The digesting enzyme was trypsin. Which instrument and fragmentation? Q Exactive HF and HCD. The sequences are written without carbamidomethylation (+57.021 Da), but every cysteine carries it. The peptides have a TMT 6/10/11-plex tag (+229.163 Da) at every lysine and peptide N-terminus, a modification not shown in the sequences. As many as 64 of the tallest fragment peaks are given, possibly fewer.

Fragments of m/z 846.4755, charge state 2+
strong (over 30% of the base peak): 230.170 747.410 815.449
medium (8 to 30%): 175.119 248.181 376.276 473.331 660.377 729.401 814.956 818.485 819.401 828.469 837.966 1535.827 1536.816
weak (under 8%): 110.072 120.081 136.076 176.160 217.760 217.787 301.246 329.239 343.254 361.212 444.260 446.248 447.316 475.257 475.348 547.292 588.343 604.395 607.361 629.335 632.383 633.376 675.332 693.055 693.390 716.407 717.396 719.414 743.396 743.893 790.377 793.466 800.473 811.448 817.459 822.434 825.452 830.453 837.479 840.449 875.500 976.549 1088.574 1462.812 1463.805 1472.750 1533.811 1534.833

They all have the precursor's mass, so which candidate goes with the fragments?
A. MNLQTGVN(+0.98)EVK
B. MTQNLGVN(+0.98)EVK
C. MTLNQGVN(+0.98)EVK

A
b and y ions matched to peaks: 13 for A, 9 for B and 9 for C.

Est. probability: 99%
Assigned peaks:
ion	m/z
cleaved tag	230.17
b1	361.21
y1	376.28
b2	475.26
y2	475.35
b3	588.34
y3	604.40
b4	716.41
y4	719.41
y5-18	800.47
b5	817.46
y5	818.49
p-18^2	837.48
p-17^2	837.97
y6	875.50
y7	976.55
b8	1088.57